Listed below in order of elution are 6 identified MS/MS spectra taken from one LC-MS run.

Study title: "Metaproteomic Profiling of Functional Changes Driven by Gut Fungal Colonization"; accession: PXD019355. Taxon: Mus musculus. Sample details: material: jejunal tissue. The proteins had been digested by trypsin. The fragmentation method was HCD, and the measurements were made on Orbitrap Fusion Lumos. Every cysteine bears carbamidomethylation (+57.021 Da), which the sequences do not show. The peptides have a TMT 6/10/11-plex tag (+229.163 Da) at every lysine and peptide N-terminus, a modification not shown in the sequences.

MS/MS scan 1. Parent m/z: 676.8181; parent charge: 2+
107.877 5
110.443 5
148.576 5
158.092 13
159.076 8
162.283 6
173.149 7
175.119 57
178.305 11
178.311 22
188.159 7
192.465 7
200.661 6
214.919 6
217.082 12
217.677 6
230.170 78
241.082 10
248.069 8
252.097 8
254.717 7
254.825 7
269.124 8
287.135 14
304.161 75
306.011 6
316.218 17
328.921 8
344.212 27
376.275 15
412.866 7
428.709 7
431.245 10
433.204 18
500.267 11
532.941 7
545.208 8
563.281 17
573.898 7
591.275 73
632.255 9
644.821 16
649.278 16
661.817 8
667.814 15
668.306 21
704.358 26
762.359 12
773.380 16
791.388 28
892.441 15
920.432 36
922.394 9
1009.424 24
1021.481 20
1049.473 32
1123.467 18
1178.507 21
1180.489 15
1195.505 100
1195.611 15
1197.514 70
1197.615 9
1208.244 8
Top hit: NSCISEEER 0.99
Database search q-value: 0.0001 | Neutral mass: 1351.622 Da
Fragment annotation: 230.170 [tag ion] | 304.161 [y2] | 591.275 [b3] | 175.119 [y1] | 920.432 [b6] | 1049.473 [b7] | 791.388 [b5] | 344.212 [b1] | 704.358 [b4] | 1009.424 [y8] | 668.306 [p-17^2+] | 1021.481 [a7] | 433.204 [y3] | 316.218 [a1] | 563.281 [a3] | 649.278 [y5] | 773.380 [b5-18] | 667.814 [p-18^2+] | 892.441 [a6] | 287.135 [y2-17] | 158.092 [y1-17] | 762.359 [y6] | 217.082 [internal SE] | 431.245 [b2] | 632.255 [y5-17] | 922.394 [y7] | 248.069 [internal SC]

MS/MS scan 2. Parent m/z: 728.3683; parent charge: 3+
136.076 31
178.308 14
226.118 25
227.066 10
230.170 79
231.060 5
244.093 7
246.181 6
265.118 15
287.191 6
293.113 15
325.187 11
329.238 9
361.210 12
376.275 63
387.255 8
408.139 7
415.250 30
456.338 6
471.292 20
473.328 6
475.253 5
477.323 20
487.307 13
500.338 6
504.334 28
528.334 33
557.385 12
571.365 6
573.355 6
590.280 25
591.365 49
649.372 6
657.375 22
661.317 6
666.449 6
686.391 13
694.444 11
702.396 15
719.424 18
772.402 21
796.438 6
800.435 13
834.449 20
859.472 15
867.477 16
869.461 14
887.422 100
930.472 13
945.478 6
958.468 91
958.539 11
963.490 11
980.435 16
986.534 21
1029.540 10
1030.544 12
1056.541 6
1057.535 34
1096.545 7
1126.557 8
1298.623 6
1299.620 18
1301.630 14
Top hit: GQLEDDAVYEDQSQK 0.99
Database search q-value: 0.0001 | Neutral mass: 2182.083 Da
Fragment annotation: 887.422 [b6] | 958.468 [b7] | 230.170 [tag ion] | 376.275 [y1] | 591.365 [y3] | 1057.535 [b8] | 528.334 [b3] | 136.076 [imm. Y] | 415.250 [b2] | 504.334 [y2] | 657.375 [b4] | 772.402 [b5] | 834.449 [y5] | 719.424 [y4] | 293.113 [internal YE] | 265.118 [internal YE-28] | 702.396 [y4-17] | 487.307 [y2-17] | 930.472 [a7] | 1030.544 [a8 isotope] | 963.490 [y6] | 1029.540 [a8] | 387.255 [a2] | 1126.557 [y7] | 244.093 [internal DQ] | 408.139 [internal YED] | 945.478 [y6-18] | 500.338 [a3] | 573.355 [y3-18] | 287.191 [b1] | 231.060 [internal DD]

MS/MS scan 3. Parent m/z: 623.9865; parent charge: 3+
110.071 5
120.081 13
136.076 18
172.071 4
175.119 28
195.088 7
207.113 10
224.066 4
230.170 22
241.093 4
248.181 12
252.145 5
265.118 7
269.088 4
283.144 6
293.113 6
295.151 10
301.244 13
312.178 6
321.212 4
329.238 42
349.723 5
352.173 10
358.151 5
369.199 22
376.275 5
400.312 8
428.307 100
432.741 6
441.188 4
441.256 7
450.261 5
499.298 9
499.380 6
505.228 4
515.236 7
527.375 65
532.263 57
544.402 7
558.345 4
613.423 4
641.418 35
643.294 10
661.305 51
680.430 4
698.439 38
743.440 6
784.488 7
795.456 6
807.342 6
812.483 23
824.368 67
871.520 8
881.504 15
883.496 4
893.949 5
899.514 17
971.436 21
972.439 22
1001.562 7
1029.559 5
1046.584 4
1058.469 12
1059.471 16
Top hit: VVVNGNSFYEYGHR 0.99
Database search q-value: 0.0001 | Neutral mass: 1868.938 Da
Fragment annotation: 428.307 [b2] | 824.368 [y6] | 527.375 [b3] | 532.263 [y4] | 661.305 [y5] | 329.238 [b1] | 698.439 [b5] | 641.418 [b4] | 175.119 [y1] | 812.483 [b6] | 972.439 [y7 isotope] | 230.170 [tag ion] | 369.199 [y3] | 971.436 [y7] | 136.076 [imm. Y] | 899.514 [b7] | 1059.471 [y8 isotope] | 881.504 [b7-18] | 120.081 [imm. F] | 301.244 [a1] | 1058.469 [y8] | 295.151 [y2-17] | 352.173 [y3-17] | 643.294 [y5-18] | 871.520 [a7] | 400.312 [a2] | 265.118 [internal YE-28] | 515.236 [y4-17] | 195.088 [internal GH] | 784.488 [a6] | 293.113 [internal YE] | 499.380 [a3] | 795.456 [b6-17] | 807.342 [y6-17] | 312.178 [y2] | 110.071 [imm. H] | 358.151 [internal YGH] | 1029.559 [b8-17] | 172.071 [internal NG] | 613.423 [a4] | 1046.584 [b8] | 680.430 [b5-18]

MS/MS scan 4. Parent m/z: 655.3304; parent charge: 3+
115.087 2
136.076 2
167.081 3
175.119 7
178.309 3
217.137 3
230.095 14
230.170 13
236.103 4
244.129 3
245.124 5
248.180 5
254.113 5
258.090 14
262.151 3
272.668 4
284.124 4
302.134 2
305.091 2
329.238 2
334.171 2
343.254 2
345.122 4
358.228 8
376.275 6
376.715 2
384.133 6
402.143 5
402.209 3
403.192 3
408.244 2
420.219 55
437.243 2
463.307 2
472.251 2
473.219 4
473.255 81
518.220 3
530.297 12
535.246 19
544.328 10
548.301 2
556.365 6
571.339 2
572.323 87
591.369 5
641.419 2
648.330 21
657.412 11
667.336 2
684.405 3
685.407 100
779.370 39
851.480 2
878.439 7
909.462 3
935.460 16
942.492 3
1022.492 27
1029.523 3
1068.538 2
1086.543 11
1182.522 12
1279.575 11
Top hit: QDVLPCSGVMLDGTSR 0.99
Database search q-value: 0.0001 | Neutral mass: 1962.969 Da
Fragment annotation: 685.407 [b4] | 572.323 [b3] | 473.255 [b2] | 420.219 [y4] | 779.370 [y7] | 1022.492 [y10] | 648.330 [y6] | 535.246 [y5] | 935.460 [y9] | 230.095 [internal PC-28] | 258.090 [internal PC] | 230.170 [tag ion] | 1182.522 [y11] | 1279.575 [y12] | 657.412 [a4] | 1086.543 [b8] | 544.328 [a3] | 358.228 [b1] | 878.439 [y8] | 175.119 [y1] | 245.124 [y2-17] | 402.143 [internal PCSG] | 345.122 [internal PCS] | 402.209 [y4-18] | 262.151 [y2] | 942.492 [b6] | 244.129 [internal SGV] | 1029.523 [b7] | 403.192 [y4-17] | 518.220 [y5-17] | 305.091 [internal CSG] | 1068.538 [b8-18]

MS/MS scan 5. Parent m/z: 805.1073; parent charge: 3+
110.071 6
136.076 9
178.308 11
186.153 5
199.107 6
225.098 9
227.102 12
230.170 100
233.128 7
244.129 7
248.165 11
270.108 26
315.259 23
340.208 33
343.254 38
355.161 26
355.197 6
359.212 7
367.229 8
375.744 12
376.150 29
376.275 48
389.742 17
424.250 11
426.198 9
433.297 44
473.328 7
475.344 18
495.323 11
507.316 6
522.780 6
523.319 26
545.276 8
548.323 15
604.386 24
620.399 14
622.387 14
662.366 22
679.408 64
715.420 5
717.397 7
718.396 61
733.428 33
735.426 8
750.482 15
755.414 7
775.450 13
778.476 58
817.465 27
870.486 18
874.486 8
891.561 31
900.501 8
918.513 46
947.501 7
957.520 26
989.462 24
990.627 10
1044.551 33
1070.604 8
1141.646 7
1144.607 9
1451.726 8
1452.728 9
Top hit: HGVVGVLVYTDPGDINDGK 0.99
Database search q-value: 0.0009 | Neutral mass: 2412.300 Da
Fragment annotation: 230.170 [tag ion] | 679.408 [b5] | 778.476 [b6] | 376.275 [y1] | 433.297 [y2] | 340.208 [b5^2+] | 1044.551 [y8] | 891.561 [b7] | 270.108 [internal DPG] | 523.319 [b3] | 662.366 [y4] | 389.742 [b6^2+] | 750.482 [a6] | 548.323 [y3] | 622.387 [b4] | 775.450 [y5] | 424.250 [b2] | 495.323 [a3] | 990.627 [b8] | 136.076 [imm. Y] | 367.229 [b1] | 947.501 [y7] | 522.780 [y8^2+] | 110.071 [imm. H]

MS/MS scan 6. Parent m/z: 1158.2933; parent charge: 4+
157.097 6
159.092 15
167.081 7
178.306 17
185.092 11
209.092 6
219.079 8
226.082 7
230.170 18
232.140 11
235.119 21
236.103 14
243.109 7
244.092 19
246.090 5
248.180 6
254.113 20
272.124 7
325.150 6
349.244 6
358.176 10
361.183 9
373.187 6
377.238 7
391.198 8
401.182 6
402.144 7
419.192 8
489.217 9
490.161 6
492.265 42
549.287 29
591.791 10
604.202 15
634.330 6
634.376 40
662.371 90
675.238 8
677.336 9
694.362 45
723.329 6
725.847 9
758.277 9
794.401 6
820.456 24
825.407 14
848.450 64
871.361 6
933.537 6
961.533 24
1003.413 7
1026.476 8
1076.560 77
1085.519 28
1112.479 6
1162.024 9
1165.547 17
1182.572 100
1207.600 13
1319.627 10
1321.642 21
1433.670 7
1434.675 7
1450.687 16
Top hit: FDGLWIDMNEPSSFVNGAVPSGCSDATLNHPPYMPHVEGR 0.90
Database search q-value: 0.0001 | Neutral mass: 4629.144 Da
Fragment annotation: 1182.572 [y10] | 662.371 [b4] | 1076.560 [b7] | 848.450 [b5] | 694.362 [y6] | 492.265 [b2] | 634.376 [a4] | 549.287 [b3] | 1085.519 [y9] | 961.533 [b6] | 820.456 [a5] | 235.119 [internal HP] | 1321.642 [b9] | 254.113 [internal PSS-18] | 244.092 [internal NE] | 230.170 [tag ion] | 1165.547 [y10-17] | 1450.687 [b10] | 604.202 [internal PSGCSD] | 159.092 [imm. W] | 825.407 [y7] | 1207.600 [b8] | 185.092 [internal PS] | 232.140 [y2] | 358.176 [internal PPY] | 591.791 [y10^2+] | 1319.627 [y11] | 677.336 [y6-17] | 361.183 [y3] | 489.217 [internal PPYM] | 419.192 [internal PSSF] | 226.082 [internal NE-18] | 1434.675 [y12 isotope] | 377.238 [b1] | 243.109 [internal NGA] | 272.124 [internal PSS] | 1433.670 [y12] | 167.081 [internal PS-18] | 402.144 [internal PSGC] | 933.537 [a6] | 157.097 [internal PS-28] | 723.329 [internal PPYMPH] | 490.161 [internal DMNE] | 349.244 [a1] | 246.090 [internal MN]